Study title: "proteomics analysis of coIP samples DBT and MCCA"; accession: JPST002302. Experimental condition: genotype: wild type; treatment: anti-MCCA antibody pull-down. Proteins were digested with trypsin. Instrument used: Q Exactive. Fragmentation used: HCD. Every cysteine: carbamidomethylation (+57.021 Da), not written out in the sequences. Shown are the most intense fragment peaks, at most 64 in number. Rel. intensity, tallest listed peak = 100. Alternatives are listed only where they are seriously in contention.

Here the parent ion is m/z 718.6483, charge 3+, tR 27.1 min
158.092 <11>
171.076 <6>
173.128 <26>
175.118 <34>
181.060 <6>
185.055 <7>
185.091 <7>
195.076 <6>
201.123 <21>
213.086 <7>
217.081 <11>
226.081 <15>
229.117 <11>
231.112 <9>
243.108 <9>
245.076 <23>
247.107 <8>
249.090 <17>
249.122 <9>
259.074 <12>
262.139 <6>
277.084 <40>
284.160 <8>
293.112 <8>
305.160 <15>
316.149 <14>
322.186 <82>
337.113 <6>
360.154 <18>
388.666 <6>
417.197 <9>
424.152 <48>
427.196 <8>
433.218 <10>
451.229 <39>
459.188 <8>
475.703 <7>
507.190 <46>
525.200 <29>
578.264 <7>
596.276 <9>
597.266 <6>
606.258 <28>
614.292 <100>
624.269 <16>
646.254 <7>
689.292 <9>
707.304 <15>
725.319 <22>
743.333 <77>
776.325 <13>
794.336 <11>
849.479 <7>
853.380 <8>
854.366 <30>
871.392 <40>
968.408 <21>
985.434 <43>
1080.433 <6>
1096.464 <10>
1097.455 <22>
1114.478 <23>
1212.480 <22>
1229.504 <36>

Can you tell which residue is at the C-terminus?
R = arginine.

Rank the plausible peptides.
M(ox)EFTVTSLDENQEYEFR [0.99]

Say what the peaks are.
614.29 y4, 322.19 y2, 743.33 y5, 424.15 b3, 507.19 b4-H2O, 985.43 y7, 871.39 y6, 277.08 b2, 451.23 y3, 1229.50 y9, 175.12 y1, 854.37 y6-NH3, 525.20 b4, 606.26 b5-H2O, 173.13 int. TV-CO, 245.08 int. DE, 1114.48 y8, 725.32 b6, 1097.46 y8-NH3, 1212.48 y9-NH3, 968.41 y7-NH3, 201.12 int. TV, 360.15 b3-CH4SO, 249.09 a2, 624.27 b5, 707.30 b6-H2O, 305.16 y2-NH3, 316.15 int. SLD, 259.07 b2-H2O, 158.09 y1-NH3, 229.12 int. LD, 794.34 b7-H2O, 217.08 int. DE-CO, 433.22 y3-H2O, 1096.46 y8-H2O, 249.12 int. FT, 596.28 y4-H2O, 417.20 int. TSLD, 243.11 int. NQ, 231.11 int. FT-H2O, 853.38 y6-H2O, 293.11 int. EY, 427.20 y6-H2O^2, 213.09 b2-CH4SO, 597.27 y4-NH3

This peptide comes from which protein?
Titin (Ttn, A2ASS6), residues 20349 to 20365.

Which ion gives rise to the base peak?
The peak at m/z 614.292 is y4: the last 4 residues (YEFR), charge 1+.